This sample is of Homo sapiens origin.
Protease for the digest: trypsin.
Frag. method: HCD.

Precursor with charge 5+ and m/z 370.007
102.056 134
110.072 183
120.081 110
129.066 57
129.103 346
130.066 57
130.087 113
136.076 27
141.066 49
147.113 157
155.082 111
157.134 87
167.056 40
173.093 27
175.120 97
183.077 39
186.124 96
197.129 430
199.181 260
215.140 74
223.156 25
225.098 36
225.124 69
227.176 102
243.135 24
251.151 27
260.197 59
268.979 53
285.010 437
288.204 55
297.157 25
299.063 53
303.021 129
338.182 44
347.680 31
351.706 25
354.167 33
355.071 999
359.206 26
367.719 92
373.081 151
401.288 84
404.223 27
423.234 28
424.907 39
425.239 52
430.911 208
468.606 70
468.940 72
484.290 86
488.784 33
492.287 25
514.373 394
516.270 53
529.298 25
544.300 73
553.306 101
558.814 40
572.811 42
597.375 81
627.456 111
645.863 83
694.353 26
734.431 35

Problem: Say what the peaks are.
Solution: y(1)-H2O (129.10), y(11)+++ (430.91), immonium H (110.07), y(1) (147.11), a(1) (102.06), y(1)-NH3 (130.09), y(9)++ (553.31), y(6)++ (367.72), y(4) (484.29), y(11)++ (645.86), y(5) (597.38), a(2) (215.14), y(9)-H2O++ (544.30), y(12)+++ 13C (468.94), y(12)+++ (468.61), b(2)-H2O (225.12), y(2) (260.20), internal HLS (338.18), y(6) (734.43), y(8)++ (488.78), b(3)-H2O (354.17), y(7)-H2O++ (423.23), y(6)-NH3++ (359.21), y(13)+++ (492.29), b(2) (243.14)

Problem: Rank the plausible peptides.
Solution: ELEALGKELEHLSHIK
Confidence in the match: 99%

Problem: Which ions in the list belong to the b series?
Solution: b2.

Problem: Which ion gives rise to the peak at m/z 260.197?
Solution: m/z 260.197: y(2), the last 2 residues (IK), charge 1+.

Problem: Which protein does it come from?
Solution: THO complex subunit 7 (THOC7, Q6I9Y2), residues 138 to 153.